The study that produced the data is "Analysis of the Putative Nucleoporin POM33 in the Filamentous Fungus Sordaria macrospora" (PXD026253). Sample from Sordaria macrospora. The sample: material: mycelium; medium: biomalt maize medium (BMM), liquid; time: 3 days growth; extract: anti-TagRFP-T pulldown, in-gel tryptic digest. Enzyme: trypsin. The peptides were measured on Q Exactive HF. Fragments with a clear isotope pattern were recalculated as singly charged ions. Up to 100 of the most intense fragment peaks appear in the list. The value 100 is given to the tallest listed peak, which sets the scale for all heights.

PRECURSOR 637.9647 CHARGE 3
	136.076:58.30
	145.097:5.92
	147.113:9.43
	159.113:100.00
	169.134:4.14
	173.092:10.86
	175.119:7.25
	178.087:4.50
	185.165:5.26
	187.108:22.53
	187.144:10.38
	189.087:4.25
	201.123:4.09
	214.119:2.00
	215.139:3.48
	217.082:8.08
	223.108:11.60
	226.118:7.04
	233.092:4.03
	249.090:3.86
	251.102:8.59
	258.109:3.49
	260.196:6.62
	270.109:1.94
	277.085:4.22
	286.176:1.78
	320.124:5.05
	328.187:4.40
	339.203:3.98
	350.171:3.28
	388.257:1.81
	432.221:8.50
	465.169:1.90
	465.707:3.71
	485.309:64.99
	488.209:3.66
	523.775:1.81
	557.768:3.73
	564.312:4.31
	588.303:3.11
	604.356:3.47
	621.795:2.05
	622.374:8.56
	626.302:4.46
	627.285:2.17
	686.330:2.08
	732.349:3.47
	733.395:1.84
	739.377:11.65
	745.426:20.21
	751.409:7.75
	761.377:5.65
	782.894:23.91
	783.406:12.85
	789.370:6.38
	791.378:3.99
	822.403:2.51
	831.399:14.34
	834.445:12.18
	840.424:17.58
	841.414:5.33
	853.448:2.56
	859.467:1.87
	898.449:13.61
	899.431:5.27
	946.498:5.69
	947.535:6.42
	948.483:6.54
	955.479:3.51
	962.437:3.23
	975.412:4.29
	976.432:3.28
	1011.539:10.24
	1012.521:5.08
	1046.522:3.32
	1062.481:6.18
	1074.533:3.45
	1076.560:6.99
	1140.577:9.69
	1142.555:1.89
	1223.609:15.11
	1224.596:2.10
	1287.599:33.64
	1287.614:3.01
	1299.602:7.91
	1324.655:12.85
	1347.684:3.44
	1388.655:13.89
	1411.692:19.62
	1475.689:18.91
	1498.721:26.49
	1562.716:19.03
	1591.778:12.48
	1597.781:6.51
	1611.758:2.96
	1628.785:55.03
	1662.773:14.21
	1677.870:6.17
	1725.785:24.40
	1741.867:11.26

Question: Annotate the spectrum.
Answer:
y1 147.113
y2 260.196
y3 388.257
y4 485.309
y5 622.374
y6 751.409
y7 898.449
y8 1011.539
y9 1140.577
y10 1287.614
y11 1388.655
y12 1475.689
y13 1562.716
y14 1725.785
b2 187.108
b3 350.171
y6-H2O 733.395
y7-CH4SO 834.445
y8-CH4SO 947.535
y10-CH4SO 1223.609
y11-CH4SO 1324.655
y11-NH3 2+ 686.330
y12-CH4SO 1411.692
y13-CH4SO 1498.721
a2 159.113
internal PQI 339.203
internal STM(ox)E 465.169
imm(Y) 136.076

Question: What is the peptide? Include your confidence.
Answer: SVYSSTM(ox)ELM(ox)EHPQIK [99%]